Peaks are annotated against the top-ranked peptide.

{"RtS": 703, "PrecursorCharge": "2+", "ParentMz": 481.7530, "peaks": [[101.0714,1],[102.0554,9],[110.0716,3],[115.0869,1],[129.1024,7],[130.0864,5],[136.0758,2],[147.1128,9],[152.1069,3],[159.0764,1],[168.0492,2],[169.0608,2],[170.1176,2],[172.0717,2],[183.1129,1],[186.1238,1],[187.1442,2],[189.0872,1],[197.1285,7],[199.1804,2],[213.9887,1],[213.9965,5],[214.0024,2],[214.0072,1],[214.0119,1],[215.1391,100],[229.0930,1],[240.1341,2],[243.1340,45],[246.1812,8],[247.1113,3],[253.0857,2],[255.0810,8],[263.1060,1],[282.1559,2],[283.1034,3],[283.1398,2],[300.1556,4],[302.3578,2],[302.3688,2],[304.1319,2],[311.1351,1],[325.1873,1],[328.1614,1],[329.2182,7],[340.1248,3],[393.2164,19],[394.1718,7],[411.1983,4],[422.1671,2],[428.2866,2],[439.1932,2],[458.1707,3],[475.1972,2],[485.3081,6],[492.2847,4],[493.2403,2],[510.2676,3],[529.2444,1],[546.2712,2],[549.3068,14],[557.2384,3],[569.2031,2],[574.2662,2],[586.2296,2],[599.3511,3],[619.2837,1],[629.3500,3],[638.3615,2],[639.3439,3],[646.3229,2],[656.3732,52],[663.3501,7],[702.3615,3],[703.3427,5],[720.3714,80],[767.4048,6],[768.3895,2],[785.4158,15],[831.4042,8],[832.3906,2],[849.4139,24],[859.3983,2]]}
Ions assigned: y1 +K = 147.1128; y2 +V = 246.1812; y3 +M[+15.9949] = 393.2164; y4 +V = 492.2847; y5 +G = 549.3068; y6 +N = 663.3501; y7 +G = 720.3714; y8 +E = 849.4139; b2 +LE = 243.1340; b3 +G = 300.1556; y1-H2O = 129.1024; y1-NH3 = 130.0864; y3-CH4SO = 329.2182; y4-CH4SO = 428.2866; y5-CH4SO = 485.3081; y6-CH4SO = 599.3511; y6-NH3 = 646.3229; y7-CH4SO = 656.3732; y7-NH3 = 703.3427; y8-CH4SO = 785.4158; y8-H2O = 831.4042; y8-NH3 = 832.3906; a2 = 215.1391; GN internal = 172.0717; GNG internal = 229.0930; VM[+15.9949] internal = 247.1113; GVM[+15.9949] internal = 304.1319; GNGV internal = 328.1614; E immonium = 102.0554
Putative peptide: LEGNGVM[+15.9949]VK
P(correct): 99%
Mods: oxidation on M7
Chemical formula: C40H71N11O14S
Theoretical neutral mass: 961.4903 Da
Precursor mass error: +1.2 ppm
Explained intensity: 77%
Cleavages seen: 8 of 8
Precursor neutral mass: 961.491 Da

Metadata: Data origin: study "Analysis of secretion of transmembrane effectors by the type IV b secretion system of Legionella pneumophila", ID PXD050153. Sample from Legionella pneumophila. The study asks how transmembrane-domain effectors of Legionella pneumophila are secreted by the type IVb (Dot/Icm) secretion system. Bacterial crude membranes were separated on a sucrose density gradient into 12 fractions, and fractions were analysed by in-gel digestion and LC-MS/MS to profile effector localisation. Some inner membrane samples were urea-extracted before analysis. Digestion was done with trypsin. The peptide ions were fragmented by HCD; the mass spectrometer was Q Exactive.